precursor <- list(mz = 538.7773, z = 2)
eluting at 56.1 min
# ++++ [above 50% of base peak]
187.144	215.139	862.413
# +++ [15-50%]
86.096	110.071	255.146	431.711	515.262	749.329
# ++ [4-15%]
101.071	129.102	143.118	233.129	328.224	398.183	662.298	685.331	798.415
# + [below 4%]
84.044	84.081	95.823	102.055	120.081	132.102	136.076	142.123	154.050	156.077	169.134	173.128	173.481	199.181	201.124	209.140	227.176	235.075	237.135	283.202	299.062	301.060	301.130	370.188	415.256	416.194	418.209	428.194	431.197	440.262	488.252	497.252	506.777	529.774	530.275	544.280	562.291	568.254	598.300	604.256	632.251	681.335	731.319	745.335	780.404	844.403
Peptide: TLISM[+15.9949]PYHV (confidence 0.99)
Formula: C49H77N11O14S | Monoisotopic mass: 1075.5372 Da | Measured neutral mass: 1075.540 Da | Residues the ladder does not order: H8-V9
Identified fragments:
y2 +HV 255.146
y3 +Y 418.209
y4 +P 515.262
y5 +M[+15.9949] 662.298
y6 +S 749.329
y7 +I 862.413
y7^2 431.711
y8^2 +L 488.252
b2 +TL 215.139
b3 +I 328.224
b4 +S 415.256
b5 +M[+15.9949] 562.291
y2-H2O 237.135
y4-H2O 497.252
y5-CH4SO 598.300
y6-CH4SO 685.331
y6-H2O 731.319
y7-CH4SO 798.415
y7-H2O 844.403
b5-H2O 544.280
a2 187.144
precursor-CH4SO^2 506.777
precursor-H2O^2 529.774
int IS-CO 173.128
int LI-CO 199.181
int IS 201.124
int LI 227.176
int SM[+15.9949] 235.075
int YH 301.130
int PYH 398.183
immonium L/I 86.096
immonium H 110.071
immonium Y 136.076
precursor-H2O^2 13C 530.275

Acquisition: The biological material was derived from Homo sapiens. The sample: run type: fraction series; strain: SK-N-MC expressing HLA-A*02:01; material: cells; health: Ewing sarcoma; treatment: interferon gamma; dose: 100 IU/mL; time: 24 h; extract: HLA class I peptides (bb7.2 immunoprecipitation); fraction: 4. No protease step here; the peptides were measured undigested. MS instrument: Orbitrap Fusion | fragmentation: HCD.